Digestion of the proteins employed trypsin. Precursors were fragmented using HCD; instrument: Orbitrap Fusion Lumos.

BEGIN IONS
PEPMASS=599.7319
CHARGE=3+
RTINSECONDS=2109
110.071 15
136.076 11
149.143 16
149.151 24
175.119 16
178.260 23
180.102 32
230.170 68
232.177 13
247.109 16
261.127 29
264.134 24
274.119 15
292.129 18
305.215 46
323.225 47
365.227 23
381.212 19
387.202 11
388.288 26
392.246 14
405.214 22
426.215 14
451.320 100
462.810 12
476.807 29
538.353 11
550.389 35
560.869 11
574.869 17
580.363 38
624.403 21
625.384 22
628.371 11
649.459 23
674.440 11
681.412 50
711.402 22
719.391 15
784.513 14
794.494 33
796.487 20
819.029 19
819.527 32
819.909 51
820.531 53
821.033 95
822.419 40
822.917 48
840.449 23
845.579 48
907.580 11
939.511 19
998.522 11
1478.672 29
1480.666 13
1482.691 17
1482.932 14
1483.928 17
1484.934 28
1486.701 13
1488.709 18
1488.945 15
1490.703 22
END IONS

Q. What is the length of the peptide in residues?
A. The peptide is 8 residues long.

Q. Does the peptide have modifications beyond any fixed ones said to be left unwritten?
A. Yes, this peptide carries a TMTpro tag on the N-terminus, a TMTpro tag on K3 and a TMTpro tag on K8.

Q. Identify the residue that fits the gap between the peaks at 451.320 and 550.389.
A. The residue matching the gap of 99.069 is valine (V), residue mass 99.068.

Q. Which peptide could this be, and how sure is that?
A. [+304.2071]-SQK[+304.2071]PVVVK[+304.2071]
Match confidence: secure, 99%
Alternative assignments: none close

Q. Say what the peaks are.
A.
451.320 y1+
845.579 y5+
305.215 tag ion
550.389 y2+
476.807 b3++
649.459 y3+
624.403 b6++
574.869 b5++
392.246 b1+